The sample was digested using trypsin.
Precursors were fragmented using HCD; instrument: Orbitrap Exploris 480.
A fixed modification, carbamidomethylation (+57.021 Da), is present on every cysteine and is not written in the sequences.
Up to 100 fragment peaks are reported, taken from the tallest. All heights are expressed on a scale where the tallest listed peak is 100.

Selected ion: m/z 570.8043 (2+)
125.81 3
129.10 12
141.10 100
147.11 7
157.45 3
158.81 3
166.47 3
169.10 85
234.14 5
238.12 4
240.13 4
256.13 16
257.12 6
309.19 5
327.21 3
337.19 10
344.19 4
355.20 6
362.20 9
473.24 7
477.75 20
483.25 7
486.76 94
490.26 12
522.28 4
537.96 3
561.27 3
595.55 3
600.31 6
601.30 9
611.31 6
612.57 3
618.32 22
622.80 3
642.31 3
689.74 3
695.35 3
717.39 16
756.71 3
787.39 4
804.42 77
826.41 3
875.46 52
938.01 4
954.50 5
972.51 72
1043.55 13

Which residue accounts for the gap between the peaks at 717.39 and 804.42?
Peak-to-peak difference 87.03; matches serine (S), residue mass 87.03.

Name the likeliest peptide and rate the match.
PAPASVQQQSK 99%

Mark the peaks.
147.11 (y1), 234.14 (y2), 362.20 (y3), 490.26 (y4), 618.32 (y5), 717.39 (y6), 804.42 (y7), 875.46 (y8), 972.51 (y9), 486.76 (y9 2+), 1043.55 (y10), 522.28 (y10 2+), 169.10 (b2), 337.19 (b4), 129.10 (y1-H2O), 344.19 (y3-H2O), 473.24 (y4-NH3), 600.31 (y5-H2O), 601.30 (y5-NH3), 787.39 (y7-NH3), 954.50 (y9-H2O), 477.75 (y9-H2O 2+), 141.10 (a2), 309.19 (a4), 238.12 (internal-PAS-H2O), 240.13 (internal-APA), 256.13 (internal-PAS), 257.12 (internal-QQ), 355.20 (internal-PASV), 483.25 (internal-PASVQ), 611.31 (internal-PASVQQ)

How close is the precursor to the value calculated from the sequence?
m/z calculated: 570.8040. Resulting error: +0.5 ppm.

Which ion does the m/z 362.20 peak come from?
What appears at m/z 362.20 is y3, namely the last 3 residues (QSK), charge 1+.